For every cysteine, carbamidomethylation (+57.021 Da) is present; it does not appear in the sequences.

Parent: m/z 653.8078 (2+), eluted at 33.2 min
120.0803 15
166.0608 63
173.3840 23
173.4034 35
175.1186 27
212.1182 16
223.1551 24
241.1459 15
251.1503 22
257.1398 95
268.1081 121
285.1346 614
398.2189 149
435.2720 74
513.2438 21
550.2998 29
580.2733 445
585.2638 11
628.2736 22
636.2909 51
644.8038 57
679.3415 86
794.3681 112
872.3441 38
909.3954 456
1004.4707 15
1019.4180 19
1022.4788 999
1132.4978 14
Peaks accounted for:
175.1186	y1
435.2720	y3
550.2998	y4
679.3415	y5
794.3681	y6
909.3954	y7
1022.4788	y8
580.2733	y9 2+
285.1346	b2
398.2189	b3
513.2438	b4
628.2736	b5
872.3441	b7
1019.4180	b8
1132.4978	b9
1004.4707	y8-H2O
257.1398	a2
644.8038	precursor-H2O 2+
223.1551	int(HI-CO)
251.1503	int(HI)
120.0803	imm(F)
Ranked matches:
#1 FHIDDEDFLR, probability 99%
Chemical formula: C59H83N15O19
Precursor mass error: +1.6 ppm
Bond coverage: 9 of 9
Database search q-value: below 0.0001
Source protein: Uncharacterized protein (FEAC_21220, A0A0D8FS95)
Protein's organism: Ferrimicrobium acidiphilum
Residues whose order the peaks leave open: none

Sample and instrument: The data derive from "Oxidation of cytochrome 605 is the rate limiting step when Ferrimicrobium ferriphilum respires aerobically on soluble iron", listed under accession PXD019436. Sampled organism(s): Ferrimicrobium acidiphilum DSM 19497. Experimental condition: run type: fraction series; strain: DSM 19497; material: cells; fraction: basic reverse phase fraction 06. Proteins were subjected to digestion with trypsin. Mass spectrometer: Orbitrap Fusion. Fragmentation method: HCD.